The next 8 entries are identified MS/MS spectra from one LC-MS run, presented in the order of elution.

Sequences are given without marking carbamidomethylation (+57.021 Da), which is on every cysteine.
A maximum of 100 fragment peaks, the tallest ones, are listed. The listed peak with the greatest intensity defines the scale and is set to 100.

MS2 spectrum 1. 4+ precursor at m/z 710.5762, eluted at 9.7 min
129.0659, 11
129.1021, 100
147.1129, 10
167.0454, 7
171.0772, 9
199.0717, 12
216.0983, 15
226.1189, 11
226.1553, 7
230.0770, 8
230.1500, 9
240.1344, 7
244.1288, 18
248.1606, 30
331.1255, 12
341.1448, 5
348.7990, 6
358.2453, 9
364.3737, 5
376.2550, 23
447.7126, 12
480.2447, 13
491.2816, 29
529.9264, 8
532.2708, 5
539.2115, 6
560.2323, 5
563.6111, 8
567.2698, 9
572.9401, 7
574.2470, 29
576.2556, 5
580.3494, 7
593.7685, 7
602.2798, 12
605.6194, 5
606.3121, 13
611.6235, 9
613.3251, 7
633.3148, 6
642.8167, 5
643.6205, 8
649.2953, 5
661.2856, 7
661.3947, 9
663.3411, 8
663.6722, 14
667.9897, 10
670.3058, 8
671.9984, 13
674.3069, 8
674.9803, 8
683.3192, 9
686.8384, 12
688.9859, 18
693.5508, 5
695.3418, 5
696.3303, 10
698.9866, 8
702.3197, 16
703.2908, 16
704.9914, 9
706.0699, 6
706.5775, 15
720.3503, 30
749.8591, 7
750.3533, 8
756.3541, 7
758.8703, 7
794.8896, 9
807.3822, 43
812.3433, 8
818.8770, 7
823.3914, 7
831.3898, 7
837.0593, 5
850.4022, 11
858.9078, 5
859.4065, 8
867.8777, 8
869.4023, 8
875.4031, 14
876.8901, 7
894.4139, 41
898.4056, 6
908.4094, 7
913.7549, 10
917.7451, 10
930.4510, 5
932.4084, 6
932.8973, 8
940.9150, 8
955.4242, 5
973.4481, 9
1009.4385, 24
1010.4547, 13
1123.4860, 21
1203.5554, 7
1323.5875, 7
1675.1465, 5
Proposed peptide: TNDKDEKKEDGKQAENDSSNDDKTK (prob. 99%)
Formula: C111H183N35O52
Cleavages seen: 19 of 24
Protein: Serrate RNA effector molecule homolog (SRRT, Q9BXP5)
Taxon: Homo sapiens
Precursor neutral mass: 2838.276 Da
Residues whose order the peaks leave open: T1-N2, K4-D5, E9-D10, G11-Q13
Fragment assignments:
* 129.1021 = y1-H2O
* 147.1129 = y1
* 199.0717 = b2-NH3
* 216.0983 = b2
* 230.0770 = int(ND)
* 230.1500 = y2-H2O
* 244.1288 = int(DK)
* 248.1606 = y2
* 331.1255 = b3
* 358.2453 = y3-H2O
* 376.2550 = y3
* 447.7126 = y8^2+
* 480.2447 = b8^2+
* 491.2816 = y4
* 529.9264 = b14^3+
* 572.9401 = b15^3+
* 574.2470 = b5
* 593.7685 = b10-NH3^2+
* 602.2798 = b10^2+
* 606.3121 = y5
* 649.2953 = b17^3+
* 670.3058 = y18^3+
* 703.2908 = b6
* 706.0699 = precursor-H2O^4+
* 720.3503 = y6
* 749.8591 = b13-H2O^2+
* 750.3533 = b13-NH3^2+
* 758.8703 = b13^2+
* 807.3822 = y7
* 818.8770 = y15^2+
* 831.3898 = b7
* 837.0593 = y22^3+
* 850.4022 = b15-NH3^2+
* 858.9078 = b15^2+
* 859.4065 = b15^2+ M+1
* 867.8777 = y16-NH3^2+
* 875.4031 = y23^3+
* 894.4139 = y8
* 898.4056 = b24^3+
* 932.4084 = y17-NH3^2+
* 940.9150 = y17^2+
* 973.4481 = b17^2+
* 1009.4385 = y9
* 1123.4860 = y10
* 1203.5554 = b10
* 1323.5875 = y12

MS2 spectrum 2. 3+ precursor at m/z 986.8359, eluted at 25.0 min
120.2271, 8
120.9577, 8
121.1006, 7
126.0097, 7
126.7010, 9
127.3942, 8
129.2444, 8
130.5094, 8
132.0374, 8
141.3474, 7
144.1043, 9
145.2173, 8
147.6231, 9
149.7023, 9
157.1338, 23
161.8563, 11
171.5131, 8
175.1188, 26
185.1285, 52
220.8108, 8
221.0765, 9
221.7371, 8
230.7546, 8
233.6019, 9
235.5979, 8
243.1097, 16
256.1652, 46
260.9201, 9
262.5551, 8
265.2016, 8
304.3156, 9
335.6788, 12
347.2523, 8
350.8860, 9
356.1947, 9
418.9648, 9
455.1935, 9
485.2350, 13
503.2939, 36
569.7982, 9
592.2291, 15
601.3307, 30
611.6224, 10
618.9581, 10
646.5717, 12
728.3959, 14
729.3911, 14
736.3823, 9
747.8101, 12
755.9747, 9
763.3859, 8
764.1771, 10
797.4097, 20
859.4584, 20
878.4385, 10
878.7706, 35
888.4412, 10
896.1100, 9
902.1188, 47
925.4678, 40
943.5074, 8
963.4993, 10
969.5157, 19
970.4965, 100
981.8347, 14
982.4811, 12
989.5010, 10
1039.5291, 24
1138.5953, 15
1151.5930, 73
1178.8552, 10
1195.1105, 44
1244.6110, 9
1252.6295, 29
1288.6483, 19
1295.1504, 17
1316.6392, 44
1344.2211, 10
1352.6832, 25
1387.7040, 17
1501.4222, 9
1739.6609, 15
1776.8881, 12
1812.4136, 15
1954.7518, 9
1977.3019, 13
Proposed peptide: ALAAGADSPKTEEARPSPAPGPGTPTGTPTR (prob. 90%)
Formula: C125H204N38O45
Cleavages seen: 10 of 30
Protein: TBC1 domain family member 10B (TBC1D10B, Q4KMP7)
Taxon: Homo sapiens
Precursor neutral mass: 2957.486 Da
Residues whose order the peaks leave open: A1-L2, G5-A6, P9-E13, A14-A19, P20-T24, P25-T30
Fragment assignments:
* 157.1338 = a2
* 175.1188 = y1
* 185.1285 = b2
* 256.1652 = b3
* 356.1947 = y3-NH3
* 569.7982 = y12^2+
* 729.3911 = y7
* 859.4584 = y18^2+
* 925.4678 = y29^3+
* 1138.5953 = y12
* 1151.5930 = y23^2+
* 1195.1105 = y24^2+
* 1252.6295 = y25^2+
* 1288.6483 = y14-H2O
* 1316.6392 = y27^2+
* 1387.7040 = y29^2+

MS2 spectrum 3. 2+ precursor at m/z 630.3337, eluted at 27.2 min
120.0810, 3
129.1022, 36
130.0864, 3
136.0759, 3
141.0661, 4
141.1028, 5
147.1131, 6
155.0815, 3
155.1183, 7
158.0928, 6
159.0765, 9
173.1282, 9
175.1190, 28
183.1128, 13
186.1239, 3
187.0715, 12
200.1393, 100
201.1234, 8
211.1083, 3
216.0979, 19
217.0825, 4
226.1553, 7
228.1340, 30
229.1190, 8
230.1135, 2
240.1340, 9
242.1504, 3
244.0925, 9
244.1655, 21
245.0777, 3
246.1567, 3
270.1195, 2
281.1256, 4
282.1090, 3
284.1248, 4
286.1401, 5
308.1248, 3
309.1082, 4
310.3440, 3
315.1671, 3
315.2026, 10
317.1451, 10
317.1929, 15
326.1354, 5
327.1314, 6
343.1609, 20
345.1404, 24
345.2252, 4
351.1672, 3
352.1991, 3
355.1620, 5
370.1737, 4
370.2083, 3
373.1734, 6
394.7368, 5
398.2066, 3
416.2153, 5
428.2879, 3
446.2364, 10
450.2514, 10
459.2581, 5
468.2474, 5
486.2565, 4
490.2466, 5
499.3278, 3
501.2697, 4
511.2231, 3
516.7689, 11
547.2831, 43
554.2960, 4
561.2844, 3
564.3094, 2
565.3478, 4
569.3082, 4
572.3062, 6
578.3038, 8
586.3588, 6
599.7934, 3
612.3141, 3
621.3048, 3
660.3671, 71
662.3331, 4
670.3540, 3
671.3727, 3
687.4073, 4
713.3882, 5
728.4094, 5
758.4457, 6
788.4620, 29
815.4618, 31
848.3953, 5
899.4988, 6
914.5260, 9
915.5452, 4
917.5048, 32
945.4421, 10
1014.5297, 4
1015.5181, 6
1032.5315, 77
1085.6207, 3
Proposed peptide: NIDEKLTEAAR (prob. 99%)
Formula: C52H90N16O20
Cleavages seen: 9 of 10
Protein: Histone PARylation factor 1 (HPF1, Q9NWY4)
Taxon: Homo sapiens
Precursor neutral mass: 1258.653 Da
Residues whose order the peaks leave open: N1-I2
Fragment assignments:
* 158.0928 = y1-NH3
* 175.1190 = y1
* 200.1393 = a2
* 201.1234 = int(ID-CO)
* 211.1083 = b2-NH3
* 217.0825 = int(DE-CO)
* 228.1340 = b2
* 229.1190 = int(ID)
* 245.0777 = int(DE)
* 246.1567 = y2
* 315.1671 = a3
* 317.1929 = y3
* 326.1354 = b3-NH3
* 343.1609 = b3
* 355.1620 = int(DEK-H2O)
* 373.1734 = int(DEK)
* 394.7368 = y7^2+
* 446.2364 = y4
* 450.2514 = y8-H2O^2+
* 459.2581 = y8^2+
* 486.2565 = int(IDEK)
* 516.7689 = y9^2+
* 547.2831 = y5
* 564.3094 = y10-H2O^2+
* 660.3671 = y6
* 713.3882 = b6
* 788.4620 = y7
* 899.4988 = y8-H2O
* 917.5048 = y8
* 1032.5315 = y9

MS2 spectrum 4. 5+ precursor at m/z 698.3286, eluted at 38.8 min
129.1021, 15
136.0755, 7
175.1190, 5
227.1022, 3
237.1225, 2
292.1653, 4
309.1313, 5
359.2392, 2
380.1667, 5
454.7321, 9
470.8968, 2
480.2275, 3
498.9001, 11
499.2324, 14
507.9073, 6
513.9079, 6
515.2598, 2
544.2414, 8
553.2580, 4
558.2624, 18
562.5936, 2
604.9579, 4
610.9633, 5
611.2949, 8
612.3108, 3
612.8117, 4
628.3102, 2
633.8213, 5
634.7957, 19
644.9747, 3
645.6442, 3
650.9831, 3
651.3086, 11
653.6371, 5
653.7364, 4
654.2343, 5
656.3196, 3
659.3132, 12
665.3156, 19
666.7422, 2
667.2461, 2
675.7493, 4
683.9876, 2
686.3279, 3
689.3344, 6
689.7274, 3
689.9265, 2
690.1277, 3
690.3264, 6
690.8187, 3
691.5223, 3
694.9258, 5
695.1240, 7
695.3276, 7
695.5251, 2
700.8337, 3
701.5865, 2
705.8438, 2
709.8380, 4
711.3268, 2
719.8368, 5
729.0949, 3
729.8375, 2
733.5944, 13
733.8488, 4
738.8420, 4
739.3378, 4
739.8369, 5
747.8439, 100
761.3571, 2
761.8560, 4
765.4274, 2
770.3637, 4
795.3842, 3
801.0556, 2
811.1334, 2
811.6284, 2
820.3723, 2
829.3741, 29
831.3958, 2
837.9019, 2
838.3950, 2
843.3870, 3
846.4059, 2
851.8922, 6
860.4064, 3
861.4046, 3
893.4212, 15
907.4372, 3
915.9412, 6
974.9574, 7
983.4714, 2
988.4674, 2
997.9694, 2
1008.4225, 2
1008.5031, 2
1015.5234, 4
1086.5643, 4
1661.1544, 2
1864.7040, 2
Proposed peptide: (carb)-SVGRDEREDITHTYKYPEGSSEEREAFTR (prob. 90%)
Formula: C146H223N45O55
Cleavages seen: 11 of 28
Protein: Protein-glutamine gamma-glutamyltransferase 2 (TGM2, P21980)
Taxon: Homo sapiens
Precursor neutral mass: 3486.607 Da
Residues whose order the peaks leave open: S1-D5, E6-D9, I10-T11, P17-E18, G19-E22, E23-T28
Fragment assignments:
* 136.0755 = Y immonium
* 175.1190 = y1
* 227.1022 = int(PE)
* 292.1653 = int(YK)
* 454.7321 = y7^2+
* 480.2275 = b12^3+
* 498.9001 = y13^3+
* 499.2324 = y13^3+ M+1
* 513.9079 = b13^3+
* 544.2414 = b9^2+
* 553.2580 = y14^3+
* 558.2624 = b5
* 610.9633 = b15^3+
* 611.2949 = b15^3+ M+1
* 634.7957 = y11^2+
* 651.3086 = b11^2+
* 665.3156 = b16^3+
* 683.9876 = y17^3+
* 694.9258 = precursor-NH3^5+
* 695.1240 = precursor-NH3^5+ M+1
* 695.3276 = precursor-NH3^5+ M+2
* 695.5251 = precursor-NH3^5+ M+3
* 711.3268 = b12-NH3^2+
* 719.8368 = b12^2+
* 738.8420 = y13-H2O^2+
* 739.3378 = y13-NH3^2+
* 739.8369 = y13-NH3^2+ M+1
* 747.8439 = y13^2+
* 761.3571 = b13-H2O^2+
* 761.8560 = b13-NH3^2+
* 770.3637 = b13^2+
* 801.0556 = y20^3+
* 820.3723 = y14-H2O^2+
* 829.3741 = y14^2+
* 843.3870 = b14-NH3^2+
* 851.8922 = b14^2+
* 893.4212 = y15^2+
* 915.9412 = b15^2+
* 974.9574 = y16^2+
* 988.4674 = b16-H2O^2+

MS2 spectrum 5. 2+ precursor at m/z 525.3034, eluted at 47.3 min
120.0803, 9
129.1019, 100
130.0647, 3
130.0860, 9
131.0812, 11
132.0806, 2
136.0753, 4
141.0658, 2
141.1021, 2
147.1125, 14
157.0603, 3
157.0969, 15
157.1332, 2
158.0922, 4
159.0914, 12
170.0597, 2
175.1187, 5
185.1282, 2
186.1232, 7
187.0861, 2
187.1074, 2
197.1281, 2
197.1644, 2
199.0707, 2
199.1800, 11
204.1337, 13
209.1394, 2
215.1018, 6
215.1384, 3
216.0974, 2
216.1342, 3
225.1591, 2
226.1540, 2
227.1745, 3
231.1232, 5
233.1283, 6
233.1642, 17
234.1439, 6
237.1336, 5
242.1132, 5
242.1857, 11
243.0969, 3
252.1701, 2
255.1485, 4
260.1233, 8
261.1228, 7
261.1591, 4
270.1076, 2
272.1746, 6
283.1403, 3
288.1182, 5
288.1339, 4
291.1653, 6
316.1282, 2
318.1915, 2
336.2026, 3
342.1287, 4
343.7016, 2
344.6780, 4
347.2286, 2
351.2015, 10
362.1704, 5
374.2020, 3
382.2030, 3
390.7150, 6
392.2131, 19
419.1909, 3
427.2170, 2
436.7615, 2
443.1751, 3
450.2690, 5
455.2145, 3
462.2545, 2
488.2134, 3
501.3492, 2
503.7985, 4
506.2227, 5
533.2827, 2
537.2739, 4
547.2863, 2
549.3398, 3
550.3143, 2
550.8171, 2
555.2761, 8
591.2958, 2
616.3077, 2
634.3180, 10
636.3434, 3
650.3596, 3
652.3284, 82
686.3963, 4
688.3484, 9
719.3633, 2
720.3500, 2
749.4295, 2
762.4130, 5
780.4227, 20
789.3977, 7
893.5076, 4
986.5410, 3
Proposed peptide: (carb)-LLKPYTGSK (prob. 99%)
Formula: C48H80N12O14
Cleavages seen: 8 of 8
Protein: DNA mismatch repair protein Msh6 (MSH6, P52701)
Taxon: Homo sapiens
Precursor neutral mass: 1048.592 Da
Residues whose order the peaks leave open: none
Fragment assignments:
* 129.1019 = a1
* 130.0860 = y1-NH3
* 136.0753 = Y immonium
* 147.1125 = y1
* 157.0969 = b1
* 216.1342 = y2-H2O
* 226.1540 = int(KP)
* 233.1283 = int(PY-CO)
* 234.1439 = y2
* 242.1857 = a2
* 252.1701 = b2-H2O
* 261.1228 = int(PY)
* 291.1653 = y3
* 362.1704 = int(PYT)
* 374.2020 = y4-H2O
* 382.2030 = y7-NH3^2+
* 390.7150 = y7^2+
* 392.2131 = y4
* 419.1909 = int(PYTG)
* 506.2227 = int(PYTGS)
* 555.2761 = y5
* 634.3180 = y6-H2O
* 652.3284 = y6
* 762.4130 = y7-H2O
* 780.4227 = y7
* 893.5076 = y8

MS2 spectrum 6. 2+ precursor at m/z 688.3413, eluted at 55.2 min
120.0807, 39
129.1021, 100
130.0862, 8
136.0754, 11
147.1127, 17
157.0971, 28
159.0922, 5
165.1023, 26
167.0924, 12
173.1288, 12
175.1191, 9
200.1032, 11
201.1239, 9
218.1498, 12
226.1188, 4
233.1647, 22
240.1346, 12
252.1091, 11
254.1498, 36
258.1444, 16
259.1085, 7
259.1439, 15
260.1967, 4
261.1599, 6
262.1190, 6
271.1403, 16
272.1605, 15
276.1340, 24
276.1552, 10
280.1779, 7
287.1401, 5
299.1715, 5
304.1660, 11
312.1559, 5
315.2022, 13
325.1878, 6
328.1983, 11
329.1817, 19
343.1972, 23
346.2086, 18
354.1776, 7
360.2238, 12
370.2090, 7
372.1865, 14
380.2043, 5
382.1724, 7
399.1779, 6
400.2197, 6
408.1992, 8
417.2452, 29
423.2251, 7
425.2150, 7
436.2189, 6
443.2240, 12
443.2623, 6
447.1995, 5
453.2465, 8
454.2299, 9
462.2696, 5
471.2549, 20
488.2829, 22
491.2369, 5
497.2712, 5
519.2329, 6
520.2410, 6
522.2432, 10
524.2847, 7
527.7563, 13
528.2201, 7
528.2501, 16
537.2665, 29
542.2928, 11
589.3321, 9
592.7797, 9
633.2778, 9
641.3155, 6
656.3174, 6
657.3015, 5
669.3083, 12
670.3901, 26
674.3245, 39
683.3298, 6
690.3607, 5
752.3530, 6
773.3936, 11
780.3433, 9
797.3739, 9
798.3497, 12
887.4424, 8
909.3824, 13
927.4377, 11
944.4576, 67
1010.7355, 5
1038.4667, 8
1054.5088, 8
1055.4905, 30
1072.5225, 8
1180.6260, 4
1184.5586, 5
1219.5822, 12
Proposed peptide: (carb)-IFQGNVHNFEK (prob. 99%)
Formula: C62H90N18O18
Cleavages seen: 10 of 10
Protein: U5 small nuclear ribonucleoprotein 40 kDa protein (SNRNP40, Q96DI7)
Taxon: Homo sapiens
Precursor neutral mass: 1374.668 Da
Residues whose order the peaks leave open: none
Fragment assignments:
* 120.0807 = F immonium
* 129.1021 = a1
* 130.0862 = y1-NH3
* 147.1127 = y1
* 157.0971 = b1
* 258.1444 = y2-H2O
* 271.1403 = int(GNV)
* 276.1552 = y2
* 304.1660 = b2
* 399.1779 = int(HNF)
* 408.1992 = int(GNVH)
* 423.2251 = y3
* 447.1995 = int(FQGN)
* 520.2410 = y4-NH3
* 527.7563 = y9-H2O^2+
* 528.2201 = int(HNFE)
* 528.2501 = y9-NH3^2+
* 537.2665 = y4
* 656.3174 = y5-H2O
* 657.3015 = y5-NH3
* 674.3245 = y5
* 773.3936 = y6
* 887.4424 = y7
* 927.4377 = y8-NH3
* 944.4576 = y8
* 1054.5088 = y9-H2O
* 1055.4905 = y9-NH3
* 1072.5225 = y9
* 1219.5822 = y10

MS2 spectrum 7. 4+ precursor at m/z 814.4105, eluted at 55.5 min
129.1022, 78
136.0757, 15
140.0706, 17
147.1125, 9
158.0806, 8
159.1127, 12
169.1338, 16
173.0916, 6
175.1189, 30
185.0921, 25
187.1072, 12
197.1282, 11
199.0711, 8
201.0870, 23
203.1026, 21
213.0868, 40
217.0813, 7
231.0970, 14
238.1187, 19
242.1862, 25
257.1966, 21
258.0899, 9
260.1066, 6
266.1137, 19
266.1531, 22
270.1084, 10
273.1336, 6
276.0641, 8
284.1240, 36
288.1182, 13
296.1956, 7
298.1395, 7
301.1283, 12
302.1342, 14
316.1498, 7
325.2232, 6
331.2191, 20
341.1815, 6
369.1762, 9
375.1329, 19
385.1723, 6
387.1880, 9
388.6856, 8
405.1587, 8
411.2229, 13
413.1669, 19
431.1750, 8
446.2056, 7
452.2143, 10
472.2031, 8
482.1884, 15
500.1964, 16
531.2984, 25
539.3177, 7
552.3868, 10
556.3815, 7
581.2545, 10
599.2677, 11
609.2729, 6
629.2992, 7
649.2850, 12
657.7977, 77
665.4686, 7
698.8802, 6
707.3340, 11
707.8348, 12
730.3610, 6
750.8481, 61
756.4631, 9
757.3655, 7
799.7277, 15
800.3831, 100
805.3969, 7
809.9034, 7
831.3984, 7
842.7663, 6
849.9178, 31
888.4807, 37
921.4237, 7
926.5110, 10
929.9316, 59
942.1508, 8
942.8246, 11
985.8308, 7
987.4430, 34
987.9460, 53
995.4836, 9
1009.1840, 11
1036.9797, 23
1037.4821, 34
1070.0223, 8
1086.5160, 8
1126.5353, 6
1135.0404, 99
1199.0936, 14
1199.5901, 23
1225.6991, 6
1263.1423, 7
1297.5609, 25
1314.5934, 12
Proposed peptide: ETAESVLKKPVVDCVVSVPCFYTDAERR (prob. 99%)
Formula: C141H228N38O46S2
Cleavages seen: 19 of 27
Protein: Heat shock 70 kDa protein 4 (HSPA4, P34932)
Taxon: Homo sapiens
Precursor neutral mass: 3253.613 Da
Residues whose order the peaks leave open: E1-T2, S5-L7, C20-D24, A25-E26
Fragment assignments:
* 136.0757 = Y immonium
* 159.1127 = int(SV-CO)
* 169.1338 = int(PV-CO)
* 173.0916 = int(TA)
* 175.1189 = y1
* 187.1072 = int(SV)
* 197.1282 = int(PV)
* 199.0711 = int(ES-H2O)
* 201.0870 = int(AE)
* 203.1026 = a2
* 213.0868 = b2-H2O
* 217.0813 = int(ES)
* 231.0970 = b2
* 242.1862 = int(LK)
* 257.1966 = int(KK)
* 258.0899 = int(PC)
* 260.1066 = int(CV)
* 266.1531 = y4^2+
* 270.1084 = int(AES-H2O)
* 276.0641 = int(DC)
* 284.1240 = b3-H2O
* 288.1182 = int(AES)
* 296.1956 = int(PVV)
* 298.1395 = int(ESV-H2O)
* 302.1342 = b3
* 316.1498 = int(ESV)
* 325.2232 = int(KPV)
* 331.2191 = y2
* 375.1329 = int(VDC)
* 387.1880 = int(AESV)
* 405.1587 = int(PCF)
* 411.2229 = int(PVVD)
* 413.1669 = b4-H2O
* 431.1750 = b4
* 446.2056 = int(CVVS)
* 500.1964 = b5-H2O
* 531.2984 = y4
* 599.2677 = b6-H2O
* 609.2729 = y9^2+
* 629.2992 = y5-NH3
* 649.2850 = y10-NH3^2+
* 657.7977 = y10^2+
* 698.8802 = b13^2+
* 707.3340 = y11^2+
* 707.8348 = y11^2+ M+1
* 730.3610 = b7
* 750.8481 = y12^2+
* 799.7277 = y20^3+
* 800.3831 = y13^2+
* 809.9034 = precursor-H2O^4+
* 849.9178 = y14^2+
* 921.4237 = y15-NH3^2+
* 929.9316 = y15^2+
* 942.1508 = y24^3+
* 987.4430 = y16^2+
* 987.9460 = y16^2+ M+1
* 1036.9797 = y17^2+
* 1037.4821 = y17^2+ M+1
* 1086.5160 = y18^2+
* 1126.5353 = y19-NH3^2+
* 1135.0404 = y19^2+
* 1199.0936 = y20^2+
* 1199.5901 = y20^2+ M+1
* 1263.1423 = y21^2+
* 1297.5609 = y10-NH3
* 1314.5934 = y10

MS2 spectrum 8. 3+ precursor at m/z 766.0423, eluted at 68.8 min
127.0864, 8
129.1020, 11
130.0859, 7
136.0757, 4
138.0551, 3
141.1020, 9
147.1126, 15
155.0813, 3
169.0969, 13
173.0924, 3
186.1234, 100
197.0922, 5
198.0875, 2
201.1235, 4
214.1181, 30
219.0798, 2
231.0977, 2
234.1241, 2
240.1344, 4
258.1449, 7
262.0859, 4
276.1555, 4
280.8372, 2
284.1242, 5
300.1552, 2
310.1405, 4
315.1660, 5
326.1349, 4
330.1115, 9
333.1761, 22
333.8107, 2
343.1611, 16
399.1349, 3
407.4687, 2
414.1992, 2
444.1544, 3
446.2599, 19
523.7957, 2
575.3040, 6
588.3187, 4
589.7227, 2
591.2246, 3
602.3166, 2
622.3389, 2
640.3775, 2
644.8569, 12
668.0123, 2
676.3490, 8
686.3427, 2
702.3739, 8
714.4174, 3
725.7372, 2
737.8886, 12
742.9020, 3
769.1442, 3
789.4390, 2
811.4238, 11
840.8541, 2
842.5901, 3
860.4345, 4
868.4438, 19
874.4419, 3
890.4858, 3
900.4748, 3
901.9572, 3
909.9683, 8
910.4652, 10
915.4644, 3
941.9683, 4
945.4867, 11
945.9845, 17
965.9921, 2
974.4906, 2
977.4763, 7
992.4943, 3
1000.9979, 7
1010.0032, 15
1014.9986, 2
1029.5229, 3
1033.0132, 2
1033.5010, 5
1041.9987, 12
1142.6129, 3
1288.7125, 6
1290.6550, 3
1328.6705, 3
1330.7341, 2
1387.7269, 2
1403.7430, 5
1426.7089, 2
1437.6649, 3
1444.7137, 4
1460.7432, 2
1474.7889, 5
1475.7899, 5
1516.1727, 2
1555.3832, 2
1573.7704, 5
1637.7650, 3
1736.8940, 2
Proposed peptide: NVEAM(ox)NFADIERTITELGEK (prob. 99%)
Formula: C97H158N26O36S
Cleavages seen: 18 of 19
Protein: Dihydrolipoyllysine-residue succinyltransferase component of 2-oxoglutarate dehydrogenase complex, mitochondrial (DLST, P36957)
Taxon: Homo sapiens
Precursor neutral mass: 2295.105 Da
Residues whose order the peaks leave open: N1-V2
Fragment assignments:
* 129.1020 = y1-H2O
* 130.0859 = y1-NH3
* 147.1126 = y1
* 186.1234 = a2
* 197.0922 = b2-NH3
* 214.1181 = b2
* 219.0798 = int(AM(ox))
* 231.0977 = int(TE)
* 258.1449 = y2-H2O
* 262.0859 = int(M(ox)N)
* 276.1555 = y2
* 300.1552 = int(VEA)
* 315.1660 = a3
* 326.1349 = b3-NH3
* 333.1761 = y3
* 343.1611 = b3
* 414.1992 = b4
* 446.2599 = y4
* 523.7957 = y9^2+
* 575.3040 = y5
* 588.3187 = y10^2+
* 644.8569 = y11^2+
* 676.3490 = y6
* 702.3739 = y12^2+
* 737.8886 = y13^2+
* 789.4390 = y7
* 811.4238 = y14^2+
* 868.4438 = y15^2+
* 890.4858 = y8
* 909.9683 = y16-CH4SO^2+
* 910.4652 = y16-CH4SO^2+ M+1
* 941.9683 = y16^2+
* 945.4867 = y17-CH4SO^2+
* 945.9845 = y17-CH4SO^2+ M+1
* 977.4763 = y17^2+
* 1010.0032 = y18-CH4SO^2+
* 1033.0132 = y18-H2O^2+
* 1033.5010 = y18-NH3^2+
* 1041.9987 = y18^2+
* 1288.7125 = y11
* 1403.7430 = y12
* 1474.7889 = y13
* 1475.7899 = y13 M+1

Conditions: Source species: Homo sapiens. Recorded for this sample: clinical group: histologically normal; time: fetal; material: ovary; extract: basic reversed-phase peptide fractionation; method: basic reversed-phase fractionation, LTQ Orbitrap Elite; fraction: 19. The peptides come from proteins digested with trypsin. Fragmentation = HCD.